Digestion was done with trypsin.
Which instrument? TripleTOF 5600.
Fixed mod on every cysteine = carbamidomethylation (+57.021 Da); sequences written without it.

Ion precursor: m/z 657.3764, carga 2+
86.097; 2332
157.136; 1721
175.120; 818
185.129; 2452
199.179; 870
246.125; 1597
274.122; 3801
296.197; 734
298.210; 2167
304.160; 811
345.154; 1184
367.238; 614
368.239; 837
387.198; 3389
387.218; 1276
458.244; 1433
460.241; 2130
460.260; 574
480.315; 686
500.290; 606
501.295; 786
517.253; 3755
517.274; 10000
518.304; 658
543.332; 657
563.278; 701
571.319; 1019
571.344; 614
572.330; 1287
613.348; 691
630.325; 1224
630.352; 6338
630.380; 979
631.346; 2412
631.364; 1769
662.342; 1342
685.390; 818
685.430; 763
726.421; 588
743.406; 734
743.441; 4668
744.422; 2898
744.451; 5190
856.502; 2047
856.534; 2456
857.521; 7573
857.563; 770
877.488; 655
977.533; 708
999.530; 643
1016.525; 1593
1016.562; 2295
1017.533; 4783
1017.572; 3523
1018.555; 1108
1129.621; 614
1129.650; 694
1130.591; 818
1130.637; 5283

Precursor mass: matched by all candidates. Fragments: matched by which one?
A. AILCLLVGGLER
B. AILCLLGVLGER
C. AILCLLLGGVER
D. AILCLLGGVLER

Choice C (AILCLLLGGVER). Count of matched b and y ions: 11 for A, 11 for B, 13 for C and 11 for D.

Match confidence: 99%
Ions assigned: 175.120: y1+; 304.160: y2+; 460.260: y4+; 517.274: y5+; 630.352: y6+; 743.441: y7+; 856.534: y8+; 1016.562: y9+; 1129.650: y10+; 185.129: b2+; 298.210: b3+; 458.244: b4+; 571.319: b5+; 726.421: y7-NH3+; 999.530: y9-NH3+; 613.348: y11-NH3++; 157.136: a2+; 543.332: a5+; 500.290: ILCL internal; 86.097: immonium L/I